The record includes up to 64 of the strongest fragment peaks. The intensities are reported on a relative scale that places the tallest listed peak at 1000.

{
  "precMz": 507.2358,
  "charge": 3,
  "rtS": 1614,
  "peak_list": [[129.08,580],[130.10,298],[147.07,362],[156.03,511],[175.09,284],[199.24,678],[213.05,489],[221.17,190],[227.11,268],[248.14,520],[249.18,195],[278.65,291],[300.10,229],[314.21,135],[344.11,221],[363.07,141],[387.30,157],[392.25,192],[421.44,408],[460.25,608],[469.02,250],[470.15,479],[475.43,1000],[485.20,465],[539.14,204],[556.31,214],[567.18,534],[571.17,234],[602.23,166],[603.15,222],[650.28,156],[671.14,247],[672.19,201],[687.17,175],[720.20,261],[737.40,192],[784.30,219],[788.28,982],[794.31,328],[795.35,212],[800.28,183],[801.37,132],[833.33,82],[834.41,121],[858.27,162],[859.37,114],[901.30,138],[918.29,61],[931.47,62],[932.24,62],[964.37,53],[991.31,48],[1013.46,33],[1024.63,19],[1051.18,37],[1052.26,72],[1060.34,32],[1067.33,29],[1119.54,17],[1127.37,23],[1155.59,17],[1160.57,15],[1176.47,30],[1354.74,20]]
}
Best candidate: PAYHSMLMEPDTK 99%
Chemical formula: C66H102N16O21S2
From protein: Actin-related protein 2/3 complex subunit 3-A (arpc3-a, A1DPK7)
Position in protein: 2-14
Taxon: Xenopus laevis
Order taken from the database: P1-S5
Annotated peaks: {"147.07": "y1", "248.14": "y2", "363.07": "y3", "460.25": "y4", "720.20": "y6", "833.33": "y7", "964.37": "y8", "556.31": "b5", "278.65": "b5^2", "344.11": "b6^2", "800.28": "b7", "931.47": "b8", "1060.34": "b9", "129.08": "y1-H2O", "314.21": "b3-H2O", "687.17": "b6 or b12^2"}

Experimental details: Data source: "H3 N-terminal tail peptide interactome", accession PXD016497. In terms of species, the sample is from Xenopus laevis. Sample conditions: material: egg extract; extract: biotinylated H3.3 N-terminal tail peptide pull-down, streptavidin beads. enzyme=trypsin. Spectra were recorded on Orbitrap Fusion using HCD fragmentation. Fragment tolerance: 0.5 m/z.